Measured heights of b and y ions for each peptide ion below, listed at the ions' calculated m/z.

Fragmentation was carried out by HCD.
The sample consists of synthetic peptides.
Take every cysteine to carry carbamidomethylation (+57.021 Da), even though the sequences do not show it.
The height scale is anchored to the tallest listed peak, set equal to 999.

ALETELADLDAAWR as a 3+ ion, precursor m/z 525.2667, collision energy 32
1. 175.12 | 517 "y1"
2. 185.13 | 106 "b2"
3. 252.14 | 28 "y4^2"
4. 361.20 | 364 "y2"
5. 432.24 | 585 "y3"
6. 503.27 | 828 "y4"
7. 544.26 | 47 "b5"
8. 618.30 | 999 "y5"
9. 657.35 | 74 "b6"
10. 731.38 | 134 "y6"
11. 843.41 | 35 "b8"
12. 846.41 | 173 "y7"
13. 917.45 | 88 "y8"

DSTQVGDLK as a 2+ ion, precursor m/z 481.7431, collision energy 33
1. 147.11 | 300 "y1"
2. 203.07 | 250 "b2"
3. 260.20 | 999 "y2"
4. 304.11 | 19 "b3"
5. 330.19 | 46 "y6^2"
6. 375.22 | 77 "y3"
7. 380.71 | 58 "y7^2"
8. 432.17 | 55 "b4"
9. 432.25 | 659 "y4"
10. 531.31 | 841 "y5"
11. 588.26 | 4 "b6"
12. 659.37 | 314 "y6"
13. 760.42 | 362 "y7"
14. 847.45 | 13 "y8"

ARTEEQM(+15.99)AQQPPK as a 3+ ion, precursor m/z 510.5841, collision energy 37
1. 147.11 | 68 "y1"
2. 228.15 | 49 "b2"
3. 229.62 | 6 "b4^2"
4. 244.17 | 353 "y2"
5. 294.14 | 40 "b5^2"
6. 329.19 | 29 "b3"
7. 341.22 | 999 "y3"
8. 358.17 | 58 "b6^2"
9. 408.21 | 17 "y7^2"
10. 431.69 | 77 "b7^2"
11. 458.24 | 198 "b4"
12. 467.21 | 12 "b8^2"
13. 469.28 | 49 "y4"
14. 472.24 | 3 "y8^2"
15. 531.24 | 4 "b9^2"
16. 587.28 | 330 "b5"
17. 595.27 | 7 "b10^2"
18. 597.34 | 69 "y5"
19. 668.37 | 212 "y6"
20. 715.34 | 339 "b6"
21. 815.41 | 42 "y7"
22. 862.37 | 51 "b7"
23. 933.41 | 31 "b8"
24. 1061.47 | 15 "b9"

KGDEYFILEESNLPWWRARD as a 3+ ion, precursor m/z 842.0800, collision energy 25
1. 186.12 | 29 "b2"
2. 301.15 | 81 "b3"
3. 430.19 | 40 "b4"
4. 493.75 | 24 "y7^2"
5. 593.26 | 45 "b5"
6. 650.83 | 101 "y10^2"
7. 715.35 | 73 "y11^2"
8. 779.87 | 35 "y12^2"
9. 836.42 | 999 "y13^2"
10. 853.41 | 58 "b7"
11. 892.96 | 103 "y14^2"
12. 966.49 | 163 "y15^2"
13. 966.49 | 163 "b8"
14. 1048.02 | 98 "y16^2"
15. 1112.54 | 97 "y17^2"
16. 1170.06 | 46 "y18^2"
17. 1198.57 | 278 "y19^2"